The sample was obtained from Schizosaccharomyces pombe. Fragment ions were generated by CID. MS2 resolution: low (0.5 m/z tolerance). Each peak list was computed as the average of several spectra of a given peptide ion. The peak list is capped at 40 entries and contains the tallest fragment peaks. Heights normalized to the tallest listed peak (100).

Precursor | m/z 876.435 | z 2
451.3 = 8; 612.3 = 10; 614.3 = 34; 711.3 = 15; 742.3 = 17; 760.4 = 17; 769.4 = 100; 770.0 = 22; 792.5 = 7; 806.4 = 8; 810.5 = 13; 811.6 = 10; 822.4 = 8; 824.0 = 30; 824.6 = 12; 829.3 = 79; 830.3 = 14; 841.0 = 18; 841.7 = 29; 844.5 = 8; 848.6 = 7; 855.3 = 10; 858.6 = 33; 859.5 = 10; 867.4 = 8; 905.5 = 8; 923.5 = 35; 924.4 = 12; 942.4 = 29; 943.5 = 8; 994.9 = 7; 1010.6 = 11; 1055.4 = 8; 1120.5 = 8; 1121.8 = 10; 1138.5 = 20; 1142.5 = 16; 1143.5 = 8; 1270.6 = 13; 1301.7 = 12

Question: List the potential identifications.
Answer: DVPAVQSLLSQYM[Oxidation]ER
ID confidence: very strong, 99%

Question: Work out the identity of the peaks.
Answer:
| m/z | ion |
|---|---|
| 451.3 | y3 |
| 614.3 | y4 |
| 742.3 | y5 |
| 760.4 | y13-H2O(2+) |
| 769.4 | y13(2+) |
| 792.5 | b8-H2O |
| 810.5 | b8 |
| 829.3 | y6 |
| 830.3 | y6+i |
| 867.4 | p-H2O(2+) |
| 905.5 | b9-H2O |
| 923.5 | b9 |
| 942.4 | y7 |
| 943.5 | y7+i |
| 1010.6 | b10 |
| 1055.4 | y8 |
| 1120.5 | b11-H2O |
| 1138.5 | b11 |
| 1142.5 | y9 |
| 1143.5 | y9+i |
| 1270.6 | y10 |
| 1301.7 | b12 |

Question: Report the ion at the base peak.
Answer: Ion: y13(2+). m/z: 769.4. Corresponds to the last 13 residues (PAVQSLLSQYMER), charge 2+.